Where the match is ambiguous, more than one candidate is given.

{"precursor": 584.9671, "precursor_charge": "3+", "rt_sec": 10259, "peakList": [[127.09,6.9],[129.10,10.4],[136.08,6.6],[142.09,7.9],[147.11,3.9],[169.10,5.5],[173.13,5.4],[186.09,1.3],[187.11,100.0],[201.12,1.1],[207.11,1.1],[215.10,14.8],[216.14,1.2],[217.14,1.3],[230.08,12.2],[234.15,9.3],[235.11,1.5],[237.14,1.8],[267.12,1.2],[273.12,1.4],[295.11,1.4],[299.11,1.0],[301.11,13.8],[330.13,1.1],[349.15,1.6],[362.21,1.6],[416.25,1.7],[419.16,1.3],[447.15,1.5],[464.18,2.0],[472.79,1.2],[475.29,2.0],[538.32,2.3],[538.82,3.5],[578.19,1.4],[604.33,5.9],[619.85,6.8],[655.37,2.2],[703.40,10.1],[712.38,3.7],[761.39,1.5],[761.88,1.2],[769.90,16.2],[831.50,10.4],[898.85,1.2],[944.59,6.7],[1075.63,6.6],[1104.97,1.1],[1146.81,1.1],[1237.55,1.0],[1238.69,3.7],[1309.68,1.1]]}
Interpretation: DVDNAYMIKVELQSK - 99%
PTMs: none; Elemental formula: C76H125N19O26S; Calculated monoisotopic mass: 1751.8764 Da; Mass error: +1.8 ppm; Intensity explained: 85%; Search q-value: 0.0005; Precursor neutral mass: 1751.879 Da
Fragment annotation: y1-H2O 129.10, imm Y 136.08, y1 147.11, int. NA 186.09, a2 187.11, int. AY-CO 207.11, b2 215.10, y2-H2O 216.14, int. DN 230.08, y2 234.15, int. AY 235.11, int. YM-CO 267.12, int. YM 295.11, int. DNA 301.11, b3 330.13, int. NAY 349.15, y3 362.21, y7++ 416.25, int. DNAY 464.18, y8++ 472.79, y4 475.29, y9++ 538.32, y5 604.33, y10++ 619.85, y11++ 655.37, y6 703.40, y12++ 712.38, y13-NH3++ 761.39, y13++ 769.90, y7 831.50, y8 944.59, y9 1075.63, y10 1238.69

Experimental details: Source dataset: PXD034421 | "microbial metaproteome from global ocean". This one is from Escherichia coli. Marine planktonic community metaproteomes were collected from the Pacific, Atlantic and Southern Ocean across depths and three size fractions. The design compares size fractions and depth layers of the water column. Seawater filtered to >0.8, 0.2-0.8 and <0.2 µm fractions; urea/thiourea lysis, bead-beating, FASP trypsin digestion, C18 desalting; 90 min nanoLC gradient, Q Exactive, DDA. Recorded for this sample: material: seawater plankton. Digested with trypsin. The instrument was Q Exactive.